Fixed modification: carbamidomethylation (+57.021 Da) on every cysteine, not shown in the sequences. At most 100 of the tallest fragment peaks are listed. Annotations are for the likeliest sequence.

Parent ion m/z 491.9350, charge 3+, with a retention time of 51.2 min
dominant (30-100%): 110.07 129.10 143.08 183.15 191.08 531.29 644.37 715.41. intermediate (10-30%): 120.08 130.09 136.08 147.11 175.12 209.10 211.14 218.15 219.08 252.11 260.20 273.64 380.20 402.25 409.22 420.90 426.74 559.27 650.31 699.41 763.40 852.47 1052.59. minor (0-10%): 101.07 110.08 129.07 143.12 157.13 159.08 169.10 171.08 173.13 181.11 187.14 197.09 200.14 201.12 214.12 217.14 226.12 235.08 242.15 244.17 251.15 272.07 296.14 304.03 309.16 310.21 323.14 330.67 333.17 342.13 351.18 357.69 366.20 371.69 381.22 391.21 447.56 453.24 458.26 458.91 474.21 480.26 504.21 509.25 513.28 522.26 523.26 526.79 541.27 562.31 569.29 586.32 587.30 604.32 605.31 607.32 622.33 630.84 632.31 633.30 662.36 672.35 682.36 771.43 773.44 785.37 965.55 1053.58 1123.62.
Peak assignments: {"y1": 175.12, "y3": 402.25, "y4": 531.29, "y5": 644.37, "y6": 715.41, "y7": 852.47, "y7²⁺": 426.74, "y8": 965.55, "y9": 1052.59, "y9²⁺": 526.79, "y10": 1123.62, "y10²⁺": 562.31, "y11²⁺": 630.84, "y11³⁺": 420.90, "y12³⁺": 458.91, "b2": 214.12, "b3": 351.18, "b5": 509.25, "b6": 622.33, "b7²⁺": 380.20, "y4-H2O": 513.28, "b2-NH3": 197.09, "b6-H2O": 604.32, "b6-NH3": 605.31, "b7-NH3²⁺": 371.69, "internal HAS": 296.14, "internal HASI": 409.22, "imm. H": 110.07}
Best match: VNHASIHALENLR (0.99)
Modifications: none; Monoisotopic mass: 1472.7848 Da; Bonds covered: 11 of 12; Source protein: Flavin-dependent thymidylate synthase (thyX, A0AAI8MPN2); Residues: 129-141; Measured neutral mass: 1472.783 Da; Order not shown by the fragments: N11-L12

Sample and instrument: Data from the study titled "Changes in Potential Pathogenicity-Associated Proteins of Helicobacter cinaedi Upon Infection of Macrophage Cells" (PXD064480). The sample under study is from Helicobacter cinaedi CCUG 18818 = ATCC BAA-847. Sample conditions: strain: ATCC BAA-847. Enzyme: trypsin. MS/MS acquired on Q Exactive HF.